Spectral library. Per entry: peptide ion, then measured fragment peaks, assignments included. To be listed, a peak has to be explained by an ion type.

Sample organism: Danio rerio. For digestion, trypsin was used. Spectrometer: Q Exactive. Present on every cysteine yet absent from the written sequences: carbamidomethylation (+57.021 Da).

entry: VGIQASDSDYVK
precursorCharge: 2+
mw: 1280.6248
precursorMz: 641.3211
productMz: [101.071,129.102,130.087,136.076,143.118,147.113,157.098,171.113,242.150,246.181,270.182,299.171,409.245,497.728,611.305,726.328,813.362,884.399,995.431,1012.456,1182.567]
y: [26,93,43,66,42,73,14,22,20,14,19,20,27,34,32,20,60,100,47,30,17]
ann: ["imm Q","a2","y1-NH3","imm Y","internal GI-CO","y1","b2","internal GI","internal IQ","y2","b3","internal GIQ","y3","y9-H2O++","y5","y6","y7","y8","y9-NH3","y9","y11"]
Assignment confidence: 0.99

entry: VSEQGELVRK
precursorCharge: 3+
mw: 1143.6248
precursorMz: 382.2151
productMz: [84.045,84.081,86.097,101.071,102.055,129.102,130.086,147.113,159.112,406.243,406.736,470.763,515.368,523.287,701.429,829.488]
y: [26,32,100,21,21,40,16,27,16,12,22,12,13,11,36,16]
ann: ["imm E-H2O","imm K-NH3","imm L/I","imm Q","imm E","y1-H2O","y1-NH3","y1","a2","y7-H2O++","y7-NH3++","y8-H2O++","y4","y9++","y6","y7"]
Assignment confidence: 0.99

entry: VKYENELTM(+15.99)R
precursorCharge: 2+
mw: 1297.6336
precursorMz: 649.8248
productMz: [136.075,175.119,211.144,228.170,391.235,423.199,472.287,568.290,600.288,601.333,617.825,665.329,715.372,779.370,844.414,908.412,1007.477,1071.474]
y: [13,10,5,25,11,7,8,23,24,6,15,6,20,19,30,21,100,48]
ann: ["imm Y","y1","b2-NH3","b2","b3","y3","y4-CH4SO","y9-CH4SO++","y9++","y5-CH4SO","p-CH4SO++","y5","y6-CH4SO","y6","y7-CH4SO","y7","y8-CH4SO","y8"]
Assignment confidence: 0.99